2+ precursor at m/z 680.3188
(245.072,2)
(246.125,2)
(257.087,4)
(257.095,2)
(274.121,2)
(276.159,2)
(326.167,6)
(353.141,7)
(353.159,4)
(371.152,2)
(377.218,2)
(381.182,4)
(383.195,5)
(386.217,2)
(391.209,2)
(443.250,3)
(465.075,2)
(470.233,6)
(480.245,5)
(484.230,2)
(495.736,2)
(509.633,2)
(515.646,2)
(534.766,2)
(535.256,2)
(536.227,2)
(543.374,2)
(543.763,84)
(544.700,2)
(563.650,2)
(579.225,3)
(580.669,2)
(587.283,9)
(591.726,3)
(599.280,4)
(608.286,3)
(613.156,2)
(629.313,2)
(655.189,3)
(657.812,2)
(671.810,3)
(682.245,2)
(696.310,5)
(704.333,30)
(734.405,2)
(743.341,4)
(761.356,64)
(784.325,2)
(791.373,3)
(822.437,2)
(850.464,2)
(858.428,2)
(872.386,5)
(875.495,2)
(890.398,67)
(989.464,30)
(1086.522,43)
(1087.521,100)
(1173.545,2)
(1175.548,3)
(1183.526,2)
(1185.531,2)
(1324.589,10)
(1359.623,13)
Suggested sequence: WSPVEGPTDICR
Confidence in the match: very high, 99%
Lower-ranked matches: none close
Modifications: none
Formula: C59H90N16O19S
Share of listed intensity explained: 66%
Protein match: Zona pellucida sperm-binding protein 3 (ZP3, P48830)
Residues: 308-319
Taxon: Bos taurus
Observed mass: 1358.623 Da
Annotated peaks:
- 391.209: y3 +ICR
- 704.333: y6 +PTD
- 761.356: y7 +G
- 381.182: y7^2
- 890.398: y8 +E
- 989.464: y9 +V
- 1086.522: y10 +P
- 543.763: y10^2
- 1173.545: y11 +S
- 587.283: y11^2
- 274.121: b2 +WS
- 470.233: b4 +PV
- 599.280: b5 +E
- 1185.531: b11
- 743.341: y7-H2O
- 872.386: y8-H2O
- 534.766: y10-H2O^2
- 535.256: y10-NH3^2
- 353.159: b3-H2O
- 246.125: a2
- 671.810: prec-NH3^2
- 1359.623: prec
- 326.167: PVE internal
- 371.152: GPTD internal
- 480.245: PVEGP internal

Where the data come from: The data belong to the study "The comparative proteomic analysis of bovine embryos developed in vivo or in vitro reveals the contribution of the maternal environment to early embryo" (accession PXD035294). The sample under study is from Bos taurus. The protease here was trypsin. Recorded on timsTOF.